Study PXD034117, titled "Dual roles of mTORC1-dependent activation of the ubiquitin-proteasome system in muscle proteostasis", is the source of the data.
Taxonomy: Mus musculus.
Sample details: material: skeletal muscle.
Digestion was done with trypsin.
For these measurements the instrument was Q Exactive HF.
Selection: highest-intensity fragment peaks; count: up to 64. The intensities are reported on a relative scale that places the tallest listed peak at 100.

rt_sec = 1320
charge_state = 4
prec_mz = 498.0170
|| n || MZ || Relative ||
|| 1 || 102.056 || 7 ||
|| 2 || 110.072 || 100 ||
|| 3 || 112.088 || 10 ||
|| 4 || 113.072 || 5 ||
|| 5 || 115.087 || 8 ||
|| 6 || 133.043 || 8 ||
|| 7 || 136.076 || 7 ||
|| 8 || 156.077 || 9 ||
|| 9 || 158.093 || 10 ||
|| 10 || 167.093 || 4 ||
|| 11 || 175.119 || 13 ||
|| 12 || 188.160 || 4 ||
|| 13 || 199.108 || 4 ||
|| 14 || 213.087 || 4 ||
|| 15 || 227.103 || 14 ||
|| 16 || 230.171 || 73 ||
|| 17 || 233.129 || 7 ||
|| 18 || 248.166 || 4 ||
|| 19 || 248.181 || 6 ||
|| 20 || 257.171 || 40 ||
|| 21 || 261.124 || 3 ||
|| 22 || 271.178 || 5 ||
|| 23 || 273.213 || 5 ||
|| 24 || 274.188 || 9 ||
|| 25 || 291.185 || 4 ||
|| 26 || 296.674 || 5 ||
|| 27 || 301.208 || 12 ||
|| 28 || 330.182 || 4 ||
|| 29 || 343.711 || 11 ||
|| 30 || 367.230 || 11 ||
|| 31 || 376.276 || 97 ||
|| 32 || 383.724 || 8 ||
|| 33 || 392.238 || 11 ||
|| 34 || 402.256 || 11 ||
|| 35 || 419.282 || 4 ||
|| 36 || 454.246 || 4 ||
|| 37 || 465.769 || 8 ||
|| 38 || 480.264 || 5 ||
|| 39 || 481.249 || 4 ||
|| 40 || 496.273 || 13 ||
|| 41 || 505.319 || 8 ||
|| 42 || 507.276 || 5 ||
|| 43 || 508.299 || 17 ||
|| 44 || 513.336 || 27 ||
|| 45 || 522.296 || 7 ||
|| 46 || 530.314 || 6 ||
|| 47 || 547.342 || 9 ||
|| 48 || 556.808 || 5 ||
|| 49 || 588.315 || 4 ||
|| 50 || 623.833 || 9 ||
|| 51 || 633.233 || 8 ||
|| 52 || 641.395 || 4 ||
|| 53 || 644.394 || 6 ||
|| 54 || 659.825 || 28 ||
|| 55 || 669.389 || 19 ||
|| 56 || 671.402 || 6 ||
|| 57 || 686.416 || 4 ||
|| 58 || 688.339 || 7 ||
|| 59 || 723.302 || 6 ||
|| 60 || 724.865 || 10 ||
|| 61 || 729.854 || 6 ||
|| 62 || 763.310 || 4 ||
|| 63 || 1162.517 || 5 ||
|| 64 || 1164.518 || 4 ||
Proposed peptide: [TMT6plex]-ATQRPPYC[Carbamidomethyl]DGTHK[TMT6plex] [very high]
Mods: a TMT 6/10/11-plex tag on the N-terminus, carbamidomethylation on C8 and a TMT 6/10/11-plex tag on K13; Share of listed intensity explained: 66%; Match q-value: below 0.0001; Species: Mus musculus
Fragment ions: {"110.072": "imm. H", "376.276": "y1", "230.171": "tag ion", "257.171": "y2²⁺", "659.825": "b9²⁺", "513.336": "y2", "669.389": "b4-NH3", "301.208": "b1", "343.711": "b4²⁺", "402.256": "b2", "392.238": "b5²⁺", "112.088": "imm. R-NH3", "383.724": "b5-NH3²⁺", "633.233": "internal PPYC[Carbamidomethyl]D", "133.043": "imm. C(cam)", "136.076": "imm. Y", "522.296": "b7²⁺", "688.339": "b10²⁺", "233.129": "internal PY-CO", "671.402": "y4", "530.314": "b3", "729.854": "b11-H2O²⁺", "273.213": "a1", "686.416": "b4", "261.124": "internal PY"}